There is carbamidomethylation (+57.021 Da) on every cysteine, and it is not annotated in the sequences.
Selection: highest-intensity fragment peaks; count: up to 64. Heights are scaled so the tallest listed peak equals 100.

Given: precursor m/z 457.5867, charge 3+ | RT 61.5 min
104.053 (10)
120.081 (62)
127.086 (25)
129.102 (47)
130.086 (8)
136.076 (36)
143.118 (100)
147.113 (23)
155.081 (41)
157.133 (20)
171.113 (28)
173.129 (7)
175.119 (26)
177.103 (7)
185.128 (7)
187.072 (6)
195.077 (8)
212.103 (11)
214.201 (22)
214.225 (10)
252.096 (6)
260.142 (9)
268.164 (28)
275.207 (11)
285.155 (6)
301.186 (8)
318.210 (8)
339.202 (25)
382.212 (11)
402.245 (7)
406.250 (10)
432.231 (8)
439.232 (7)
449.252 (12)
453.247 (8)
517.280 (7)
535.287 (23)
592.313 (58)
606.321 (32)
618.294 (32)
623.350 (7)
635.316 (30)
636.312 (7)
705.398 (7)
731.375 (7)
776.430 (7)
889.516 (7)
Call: GLNPGLAIGEMK[Carbamyl]K (0.30)
Assignments: immonium M = 104.053, internal-PG-28 = 127.086, y1-18 = 129.102, y1-17 = 130.086, a2 = 143.118, y1 = 147.113, internal-PG = 155.081, internal-LA-28 = 157.133, b2 = 171.113, internal-LA = 185.128, internal-GE = 187.072, internal-NP = 212.103, internal-PGL = 268.164, b3 = 285.155, y2-17 = 301.186, y2 = 318.210, internal-PGLA = 339.202, b4 = 382.212, y3-17 = 432.231, b5 = 439.232, y3 = 449.252, b6-17 = 535.287, y11-17^2 = 592.313, b7-17 = 606.321, y5-17 = 618.294, b7 = 623.350, y5 = 635.316, y6-17 = 731.375, b9-17 = 776.430

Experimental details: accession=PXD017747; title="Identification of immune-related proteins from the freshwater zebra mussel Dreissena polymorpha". Sample source (organism): Dreissena polymorpha. Digestion enzyme: trypsin. Tandem mass spectra were obtained on Q Exactive HF.